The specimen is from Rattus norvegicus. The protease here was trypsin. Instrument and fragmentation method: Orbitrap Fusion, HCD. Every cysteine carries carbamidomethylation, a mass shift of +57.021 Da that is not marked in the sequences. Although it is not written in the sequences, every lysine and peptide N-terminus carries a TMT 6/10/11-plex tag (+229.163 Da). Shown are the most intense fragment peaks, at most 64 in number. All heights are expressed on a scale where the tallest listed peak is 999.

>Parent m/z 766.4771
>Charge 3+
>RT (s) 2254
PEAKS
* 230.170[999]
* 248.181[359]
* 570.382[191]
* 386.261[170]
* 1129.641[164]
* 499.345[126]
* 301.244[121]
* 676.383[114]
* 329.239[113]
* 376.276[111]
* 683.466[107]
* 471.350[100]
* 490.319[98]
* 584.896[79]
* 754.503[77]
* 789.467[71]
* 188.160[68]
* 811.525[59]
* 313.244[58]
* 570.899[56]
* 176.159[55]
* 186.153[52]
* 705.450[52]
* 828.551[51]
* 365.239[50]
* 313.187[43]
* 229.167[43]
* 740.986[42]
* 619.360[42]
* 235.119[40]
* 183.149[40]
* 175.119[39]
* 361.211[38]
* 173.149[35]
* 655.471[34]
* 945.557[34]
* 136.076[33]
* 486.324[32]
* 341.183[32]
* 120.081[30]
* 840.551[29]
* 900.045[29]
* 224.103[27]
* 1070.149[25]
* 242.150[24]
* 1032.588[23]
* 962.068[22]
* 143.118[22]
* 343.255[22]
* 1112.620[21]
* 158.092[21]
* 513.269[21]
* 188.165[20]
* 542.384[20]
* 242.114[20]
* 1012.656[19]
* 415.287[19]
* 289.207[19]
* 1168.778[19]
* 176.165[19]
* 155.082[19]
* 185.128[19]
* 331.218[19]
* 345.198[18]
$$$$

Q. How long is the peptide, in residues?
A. A total of 17 residues.

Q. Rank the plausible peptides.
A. VGIALAGKPSGVIGENK
Confidence in the match: 99%
Alternative assignments: nothing close

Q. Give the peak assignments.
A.
185.128 int(IA)
224.103 int(PSG-18)
230.170 whole tag
242.114 int(PSG)
242.150 int(GIA)
301.244 a1
313.187 int(ALAG)
329.239 b1
341.183 int(PSGV)
376.276 y1
386.261 b2
415.287 int(GK)
471.350 a3
486.324 int(AGK)
490.319 y2
499.345 b3
542.384 a4
570.382 b4
584.896 b8^2+
619.360 y3
655.471 a5
676.383 y4
683.466 b5
705.450 b11^2+
754.503 b6
789.467 y5
811.525 b7
900.045 y14^2+
945.557 y7
1032.588 y8
1112.620 y9-17
1129.641 y9
1168.778 b8

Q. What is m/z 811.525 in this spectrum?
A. m/z 811.525 corresponds to b7, i.e. the first 7 residues (VGIALAG), charge 1+.